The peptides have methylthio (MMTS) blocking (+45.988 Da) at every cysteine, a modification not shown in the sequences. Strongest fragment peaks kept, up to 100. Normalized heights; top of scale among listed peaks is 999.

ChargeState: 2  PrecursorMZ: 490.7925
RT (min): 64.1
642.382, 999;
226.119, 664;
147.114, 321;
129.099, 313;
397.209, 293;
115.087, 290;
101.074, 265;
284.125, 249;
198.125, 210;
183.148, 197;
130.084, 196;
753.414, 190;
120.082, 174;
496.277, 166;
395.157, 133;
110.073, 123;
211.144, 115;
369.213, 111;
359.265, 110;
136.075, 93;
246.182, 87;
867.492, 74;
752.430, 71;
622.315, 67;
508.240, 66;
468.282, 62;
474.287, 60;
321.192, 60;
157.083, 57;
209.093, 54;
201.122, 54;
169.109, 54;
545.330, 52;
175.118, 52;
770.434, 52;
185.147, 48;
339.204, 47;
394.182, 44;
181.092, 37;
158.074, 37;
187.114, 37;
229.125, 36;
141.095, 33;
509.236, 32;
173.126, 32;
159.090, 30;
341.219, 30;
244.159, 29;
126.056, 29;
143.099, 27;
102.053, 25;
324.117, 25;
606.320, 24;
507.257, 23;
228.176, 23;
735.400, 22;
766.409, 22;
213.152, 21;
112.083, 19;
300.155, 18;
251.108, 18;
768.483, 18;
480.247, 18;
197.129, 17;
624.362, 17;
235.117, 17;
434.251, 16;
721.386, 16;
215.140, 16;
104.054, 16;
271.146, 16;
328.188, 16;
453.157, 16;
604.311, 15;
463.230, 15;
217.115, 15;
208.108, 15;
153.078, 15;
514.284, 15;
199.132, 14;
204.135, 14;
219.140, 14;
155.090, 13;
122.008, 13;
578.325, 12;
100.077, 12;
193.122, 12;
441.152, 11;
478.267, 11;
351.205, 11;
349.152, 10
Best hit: LPQPADLVK
Probability: 0.99
Close rivals: -
Mods: none | Elemental formula: C45H77N11O13 | Monoisotopic mass: 979.5702 Da | Error: +0.2 ppm | Explained intensity: 48% | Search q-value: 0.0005 | Observed mass: 979.570 Da | Residues whose order the peaks leave open: none
Peak annotations: 147.114 = y1; 246.182 = y2; 359.265 = y3; 474.287 = y4; 545.330 = y5; 642.382 = y6; 770.434 = y7; 867.492 = y8; 434.251 = y8^2; 211.144 = b2; 339.204 = b3; 622.315 = b6; 735.400 = b7; 130.084 = y1-17; 624.362 = y6-18; 752.430 = y7-18; 753.414 = y7-17; 321.192 = b3-18; 604.311 = b6-18; 183.148 = a2; 284.125 = PAD internal; 300.155 = ADL internal; 328.188 = DLV internal; 397.209 = PADL internal; 496.277 = PADLV internal; 509.236 = PQPAD internal

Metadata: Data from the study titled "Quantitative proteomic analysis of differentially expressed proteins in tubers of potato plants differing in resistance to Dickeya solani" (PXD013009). Source species: Solanum tuberosum. Proteolytic enzyme: trypsin. Note that the instrument was Q Exactive.